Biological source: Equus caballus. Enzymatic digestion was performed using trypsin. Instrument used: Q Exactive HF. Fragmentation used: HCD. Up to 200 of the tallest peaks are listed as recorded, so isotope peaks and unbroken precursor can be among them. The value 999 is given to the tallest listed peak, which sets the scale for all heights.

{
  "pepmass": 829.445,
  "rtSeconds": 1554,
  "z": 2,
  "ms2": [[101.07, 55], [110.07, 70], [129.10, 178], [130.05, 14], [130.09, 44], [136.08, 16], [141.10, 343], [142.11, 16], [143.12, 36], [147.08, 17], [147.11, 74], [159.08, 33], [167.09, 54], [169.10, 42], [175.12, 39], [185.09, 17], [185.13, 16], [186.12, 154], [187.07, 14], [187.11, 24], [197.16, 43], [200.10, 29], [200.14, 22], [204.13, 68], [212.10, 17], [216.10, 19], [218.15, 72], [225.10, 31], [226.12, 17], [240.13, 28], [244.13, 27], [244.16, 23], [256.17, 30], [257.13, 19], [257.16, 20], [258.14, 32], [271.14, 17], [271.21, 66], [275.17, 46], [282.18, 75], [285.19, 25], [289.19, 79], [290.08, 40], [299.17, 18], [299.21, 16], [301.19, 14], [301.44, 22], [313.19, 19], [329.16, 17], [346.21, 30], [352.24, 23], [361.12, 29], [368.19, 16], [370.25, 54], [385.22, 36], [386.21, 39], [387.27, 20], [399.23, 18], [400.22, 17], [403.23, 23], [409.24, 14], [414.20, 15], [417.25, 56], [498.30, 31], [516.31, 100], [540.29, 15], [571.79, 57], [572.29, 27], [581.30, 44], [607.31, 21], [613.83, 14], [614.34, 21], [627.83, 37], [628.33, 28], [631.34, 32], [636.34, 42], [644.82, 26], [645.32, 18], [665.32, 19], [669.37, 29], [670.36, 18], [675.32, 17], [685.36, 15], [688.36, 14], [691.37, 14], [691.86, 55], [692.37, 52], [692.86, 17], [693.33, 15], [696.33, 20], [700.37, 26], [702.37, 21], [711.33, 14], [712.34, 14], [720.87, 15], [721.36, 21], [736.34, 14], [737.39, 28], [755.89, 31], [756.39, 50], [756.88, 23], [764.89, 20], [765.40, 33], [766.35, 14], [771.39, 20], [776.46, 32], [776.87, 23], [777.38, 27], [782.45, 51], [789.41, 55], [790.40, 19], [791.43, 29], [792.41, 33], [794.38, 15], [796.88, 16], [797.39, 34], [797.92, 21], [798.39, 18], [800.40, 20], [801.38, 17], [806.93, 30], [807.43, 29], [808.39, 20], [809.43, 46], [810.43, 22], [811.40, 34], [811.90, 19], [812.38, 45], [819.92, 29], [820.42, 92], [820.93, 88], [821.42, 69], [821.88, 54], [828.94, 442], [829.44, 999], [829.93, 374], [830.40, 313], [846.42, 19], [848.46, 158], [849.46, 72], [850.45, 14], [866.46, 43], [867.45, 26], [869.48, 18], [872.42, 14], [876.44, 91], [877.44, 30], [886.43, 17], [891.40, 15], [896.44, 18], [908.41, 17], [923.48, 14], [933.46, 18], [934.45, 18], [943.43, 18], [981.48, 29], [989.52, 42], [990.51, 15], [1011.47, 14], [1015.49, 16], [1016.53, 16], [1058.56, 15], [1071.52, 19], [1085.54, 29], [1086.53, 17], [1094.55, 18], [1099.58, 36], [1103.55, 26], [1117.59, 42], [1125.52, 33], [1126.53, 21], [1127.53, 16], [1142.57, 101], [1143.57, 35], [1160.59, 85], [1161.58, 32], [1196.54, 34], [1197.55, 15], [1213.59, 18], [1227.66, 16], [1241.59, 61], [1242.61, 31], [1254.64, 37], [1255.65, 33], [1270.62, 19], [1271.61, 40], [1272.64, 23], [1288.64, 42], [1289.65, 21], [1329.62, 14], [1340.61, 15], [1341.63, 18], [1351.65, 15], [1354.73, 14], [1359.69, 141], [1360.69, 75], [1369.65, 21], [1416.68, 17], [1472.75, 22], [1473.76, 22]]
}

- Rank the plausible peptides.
  (cam)-KIAQGNLSSADVQAAK
Probability correct: 0.85
Lower-ranked matches: anything else, probability 0.15

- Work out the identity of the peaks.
  101.07 = imm Q; 129.10 = y1-H2O; 130.09 = y1-NH3; 147.11 = y1; 186.12 = b1; 200.14 = y2-H2O; 218.15 = y2; 257.13 = int. AQG; 271.14 = int. QAA; 271.21 = a2; 282.18 = b2-NH3; 289.19 = y3; 299.17 = int. VQA; 299.21 = b2; 313.19 = int. IAQ; 352.24 = b3-H2O; 370.25 = b3; 386.21 = y8-H2O++; 399.23 = y4-H2O; 400.22 = y4-NH3; 414.20 = int. ADVQ; 417.25 = y4; 498.30 = b4; 516.31 = y5; 571.79 = b11++; 572.29 = b11++ isotope; 631.34 = y6; 644.82 = y13++; 645.32 = y13++ isotope; 669.37 = b6; 685.36 = b13++; 702.37 = y7; 720.87 = b14++; 756.39 = b15++; 756.88 = b15++ isotope; 771.39 = y8-H2O; 782.45 = b7; 789.41 = y8; 829.44 = precursor++; 869.48 = b8; 876.44 = y9; 877.44 = y9 isotope; 989.52 = y10; 1085.54 = y11-H2O; 1086.53 = y11-NH3; 1103.55 = y11; 1142.57 = b11; 1143.57 = b11 isotope; 1160.59 = y12; 1161.58 = y12 isotope; 1270.62 = y13-H2O; 1271.61 = y13-NH3; 1288.64 = y13; 1359.69 = y14; 1360.69 = y14 isotope; 1472.75 = y15; 1473.76 = y15 isotope